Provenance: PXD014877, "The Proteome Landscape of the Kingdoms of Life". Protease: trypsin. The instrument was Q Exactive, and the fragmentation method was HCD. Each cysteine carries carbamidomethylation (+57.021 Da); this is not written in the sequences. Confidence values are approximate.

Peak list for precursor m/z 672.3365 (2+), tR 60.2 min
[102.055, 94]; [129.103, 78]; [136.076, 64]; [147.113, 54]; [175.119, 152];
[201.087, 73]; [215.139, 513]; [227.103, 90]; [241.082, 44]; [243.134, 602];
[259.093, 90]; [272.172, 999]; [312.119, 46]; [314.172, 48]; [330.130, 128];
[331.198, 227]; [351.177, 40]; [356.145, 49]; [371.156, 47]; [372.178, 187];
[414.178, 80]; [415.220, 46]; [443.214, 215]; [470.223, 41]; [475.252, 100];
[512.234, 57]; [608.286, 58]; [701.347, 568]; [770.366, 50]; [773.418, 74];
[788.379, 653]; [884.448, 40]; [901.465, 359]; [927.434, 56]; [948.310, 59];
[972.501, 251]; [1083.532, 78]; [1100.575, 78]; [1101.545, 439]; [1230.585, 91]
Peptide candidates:
1. IEEALSPEGSPSK - 99%
Elemental formula: C57H94N14O23
Calculated mass: 1342.6616 Da
Mass error: -2.4 ppm
Share of listed intensity explained: 74%
Cleavages seen: 9 of 12
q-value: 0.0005
Peaks accounted for: y(1) 147.113, y(3) 331.198, y(5) 475.252, y(7) 701.347, y(7)^2+ 351.177, y(8) 788.379, y(9) 901.465, y(10) 972.501, y(11) 1101.545, y(12) 1230.585, b(2) 243.134, b(3) 372.178, b(4) 443.214, y(1)-18 129.103, y(3)-17 314.172, y(8)-18 770.366, y(11)-18 1083.532, a(2) 215.139, a(4) 415.220, internal-EA 201.087, internal-PE 227.103, internal-EE-18 241.082, internal-EE 259.093, internal-EEA-18 312.119, internal-EEA 330.130, internal-SPEG 371.156, immonium E 102.055